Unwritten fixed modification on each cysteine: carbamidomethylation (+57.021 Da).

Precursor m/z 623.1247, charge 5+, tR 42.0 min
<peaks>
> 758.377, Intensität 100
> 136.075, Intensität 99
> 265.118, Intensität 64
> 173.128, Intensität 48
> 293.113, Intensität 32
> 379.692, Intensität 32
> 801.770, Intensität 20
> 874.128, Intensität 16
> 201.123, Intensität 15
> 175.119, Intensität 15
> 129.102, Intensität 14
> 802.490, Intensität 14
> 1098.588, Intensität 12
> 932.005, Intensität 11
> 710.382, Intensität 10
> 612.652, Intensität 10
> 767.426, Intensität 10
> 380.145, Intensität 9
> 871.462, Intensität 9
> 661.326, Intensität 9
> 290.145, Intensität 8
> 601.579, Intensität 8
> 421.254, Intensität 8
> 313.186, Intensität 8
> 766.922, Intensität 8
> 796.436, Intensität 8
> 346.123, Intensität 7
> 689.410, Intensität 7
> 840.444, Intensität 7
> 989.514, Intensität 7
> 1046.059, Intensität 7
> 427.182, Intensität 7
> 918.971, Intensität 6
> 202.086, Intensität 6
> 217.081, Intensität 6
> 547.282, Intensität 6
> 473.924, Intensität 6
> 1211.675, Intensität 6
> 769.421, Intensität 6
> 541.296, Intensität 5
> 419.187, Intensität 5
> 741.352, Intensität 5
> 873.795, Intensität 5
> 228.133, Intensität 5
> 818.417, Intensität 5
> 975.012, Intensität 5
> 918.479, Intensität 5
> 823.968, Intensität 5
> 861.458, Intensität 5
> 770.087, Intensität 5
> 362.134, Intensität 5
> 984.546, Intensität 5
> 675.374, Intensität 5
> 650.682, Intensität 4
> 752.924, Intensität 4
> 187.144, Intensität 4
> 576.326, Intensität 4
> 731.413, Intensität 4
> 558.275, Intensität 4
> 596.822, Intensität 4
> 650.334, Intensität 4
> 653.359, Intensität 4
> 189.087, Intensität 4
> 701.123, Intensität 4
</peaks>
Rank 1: YESLTDPSKLDSGKELHINLIPNKQ(deam)DR, probability 0.99
PTMs: deamidation on Q25 | Elemental formula: C135H219N37O47 | Theoretical neutral mass: 3110.5884 Da | Precursor error: -0.4 ppm | Intensity explained: 72% | Backbone bonds with an ion: 19 of 26 | Protein: Heat shock protein HSP 90-alpha (HSP90AA1, P07900) | Residues: 61-87 | Measured neutral mass: 3110.587 Da | Order not shown by the fragments: Y1-E2, T5-D6, S8-K9, S12-E15, L16-H17
Assignments:
- y1, 175.119
- y2, 290.145
- y3, 419.187
- y4, 547.282
- y5, 661.326
- y6, 758.377
- y6^2+, 379.692
- y7, 871.462
- y8, 984.546
- y9, 1098.588
- y10, 1211.675
- y12^2+, 731.413
- y16^2+, 932.005
- y17^2+, 989.514
- y18^2+, 1046.059
- y20^3+, 769.421
- y21^3+, 801.770
- y23^3+, 873.795
- b2, 293.113
- b3, 380.145
- y6-NH3, 741.352
- b3-H2O, 362.134
- a2, 265.118
- int SL-CO, 173.128
- int ES-CO, 189.087
- int SL, 201.123
- int ES, 217.081
- int IN, 228.133
- int PSK, 313.186
- int PSKLD, 541.296
- Y immonium, 136.075

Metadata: Species sampled: Homo sapiens. Experimental condition: clinical group: histologically normal; time: fetal; material: testis; extract: basic reversed-phase peptide fractionation; method: basic reversed-phase fractionation, LTQ Orbitrap Elite; fraction: 09. Digestion enzyme: trypsin. Fragmentation was done with HCD.